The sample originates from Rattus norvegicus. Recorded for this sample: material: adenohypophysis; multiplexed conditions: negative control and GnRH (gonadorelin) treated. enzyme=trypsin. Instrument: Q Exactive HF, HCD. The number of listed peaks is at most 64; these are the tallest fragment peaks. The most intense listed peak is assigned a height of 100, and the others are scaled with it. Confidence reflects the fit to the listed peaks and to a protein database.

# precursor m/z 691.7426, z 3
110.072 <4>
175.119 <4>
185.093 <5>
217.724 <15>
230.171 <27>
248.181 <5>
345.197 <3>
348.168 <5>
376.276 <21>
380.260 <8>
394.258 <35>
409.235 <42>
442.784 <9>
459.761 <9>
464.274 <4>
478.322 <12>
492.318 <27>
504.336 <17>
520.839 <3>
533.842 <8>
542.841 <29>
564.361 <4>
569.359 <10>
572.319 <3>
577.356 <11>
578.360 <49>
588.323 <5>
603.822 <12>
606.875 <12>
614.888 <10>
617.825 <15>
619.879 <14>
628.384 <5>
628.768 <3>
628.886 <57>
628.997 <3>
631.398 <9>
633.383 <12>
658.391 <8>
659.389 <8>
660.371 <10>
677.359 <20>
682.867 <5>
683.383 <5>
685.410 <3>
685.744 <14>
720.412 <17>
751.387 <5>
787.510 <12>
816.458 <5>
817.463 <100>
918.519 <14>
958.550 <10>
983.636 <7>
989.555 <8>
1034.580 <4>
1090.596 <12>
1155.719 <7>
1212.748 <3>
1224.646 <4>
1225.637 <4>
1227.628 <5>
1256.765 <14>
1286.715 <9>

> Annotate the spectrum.
y5 817.463 | b8++ 628.886 | b7++ 578.360 | y5++ 409.235 | b3++ 394.258 | b6++ 542.841 | b5++ 492.318 | cleaved tag 230.171 | y1 376.276 | y4 720.412 | y2 504.336 | b8-H2O++ 619.879 | b8 1256.765 | p-H2O+++ 685.744 | y6 918.519 | y8 1090.596 | y3 633.383 | b3 787.510 | b7-H2O++ 569.359 | b4++ 442.784 | y6++ 459.761 | y10 1286.715 | y7 989.555 | b6-H2O++ 533.842 | b5 983.636 | b7 1155.719 | internal PS 185.093

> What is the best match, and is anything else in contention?
  [+229.1629]-K[+229.1629]AEPVTATPSEQK[+229.1629] (firm, 99%)

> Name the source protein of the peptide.
Alpha/beta-tubulin-N-acetyltransferase 9 (Nat9, F7FH79), residues 243 to 255.

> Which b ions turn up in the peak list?
b3, b4, b5, b6, b7 and b8.

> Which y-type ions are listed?
y1, y2, y3, y4, y5, y6, y7, y8 and y10.

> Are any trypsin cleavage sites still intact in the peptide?
1; cleavage was missed after K1.